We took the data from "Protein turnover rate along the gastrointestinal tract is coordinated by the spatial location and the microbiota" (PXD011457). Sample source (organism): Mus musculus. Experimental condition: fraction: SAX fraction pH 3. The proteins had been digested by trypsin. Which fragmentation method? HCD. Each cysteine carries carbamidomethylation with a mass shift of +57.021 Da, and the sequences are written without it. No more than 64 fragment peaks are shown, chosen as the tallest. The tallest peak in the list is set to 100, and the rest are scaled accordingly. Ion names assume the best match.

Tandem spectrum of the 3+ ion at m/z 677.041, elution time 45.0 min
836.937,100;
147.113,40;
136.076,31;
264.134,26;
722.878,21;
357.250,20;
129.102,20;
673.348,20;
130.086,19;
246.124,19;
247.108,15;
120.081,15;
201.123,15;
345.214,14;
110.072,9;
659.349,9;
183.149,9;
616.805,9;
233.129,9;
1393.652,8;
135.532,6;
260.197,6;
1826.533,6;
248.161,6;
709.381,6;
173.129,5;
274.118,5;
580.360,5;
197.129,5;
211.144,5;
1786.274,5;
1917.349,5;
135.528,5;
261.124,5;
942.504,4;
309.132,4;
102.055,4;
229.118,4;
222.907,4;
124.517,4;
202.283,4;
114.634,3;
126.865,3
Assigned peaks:
147.113  y1 +K
260.197  y2 +L
357.250  y3 +P
616.805  b10++
673.348  b11++ +I
722.878  b12++ +V
836.937  b14++ +LD
129.102  y1-H2O
130.086  y1-NH3
183.149  internal PL-CO
201.123  internal EV-CO
211.144  internal PL
229.118  internal EV
102.055  E immonium
136.076  Y immonium
Likeliest peptide: VYRREVEENGIVLDPLK
Assignment confidence: 0.90
Modified residues: none
Chemical formula: C90H149N25O28
Monoisotopic mass: 2028.1004 Da
Species: Mus musculus
Measured neutral mass: 2028.101 Da